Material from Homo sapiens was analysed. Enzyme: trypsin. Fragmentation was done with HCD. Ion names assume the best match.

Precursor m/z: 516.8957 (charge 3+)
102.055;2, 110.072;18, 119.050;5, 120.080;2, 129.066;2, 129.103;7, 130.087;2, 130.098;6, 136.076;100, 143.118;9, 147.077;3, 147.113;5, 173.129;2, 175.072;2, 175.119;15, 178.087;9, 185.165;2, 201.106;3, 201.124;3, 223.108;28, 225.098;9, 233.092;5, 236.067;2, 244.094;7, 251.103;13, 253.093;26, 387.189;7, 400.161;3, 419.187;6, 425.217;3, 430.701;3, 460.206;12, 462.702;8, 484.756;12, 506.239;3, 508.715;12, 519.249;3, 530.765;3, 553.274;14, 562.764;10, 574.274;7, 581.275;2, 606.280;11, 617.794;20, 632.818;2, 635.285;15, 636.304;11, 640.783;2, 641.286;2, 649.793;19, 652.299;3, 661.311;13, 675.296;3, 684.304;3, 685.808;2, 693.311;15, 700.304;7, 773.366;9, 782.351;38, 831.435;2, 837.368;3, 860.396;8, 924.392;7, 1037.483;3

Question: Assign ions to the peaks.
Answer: 110.07 is imm H, 129.07 is int(GA), 136.08 is imm Y, 147.08 is int(SS-CO), 173.13 is int(SL-CO), 175.07 is int(SS), 175.12 is y1, 201.12 is int(SL), 223.11 is a2, 225.10 is int(SH), 233.09 is b2-H2O, 251.10 is b2, 387.19 is y7-CH4SO++, 419.19 is y7++, 425.22 is y3, 462.70 is y8++, 519.25 is y9++, 530.77 is y10-CH4SO++, 553.27 is y5, 562.76 is y10++, 606.28 is y11++, 617.79 is y12-CH4SO++, 640.78 is y12-H2O++, 641.29 is y12-NH3++, 649.79 is y12++, 661.31 is y13-CH4SO++, 684.30 is y13-H2O++, 693.31 is y13++, 700.30 is y6, 773.37 is y7-CH4SO, 837.37 is y7, 924.39 is y8, 1037.48 is y9

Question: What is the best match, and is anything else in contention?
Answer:
- YSSSSLSHM(+15.99)GAYSR 99%

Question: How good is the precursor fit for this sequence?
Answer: -1.4 ppm, based on a calculated m/z of 516.8964.

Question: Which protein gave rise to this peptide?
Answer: Pleckstrin homology-like domain family B member 2 (PHLDB2, Q86SQ0), residues 241 to 254.

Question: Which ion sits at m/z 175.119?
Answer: The peak at m/z 175.119 comes from y1, that is, the last residue (R), charge 1+.

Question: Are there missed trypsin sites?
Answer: It has none.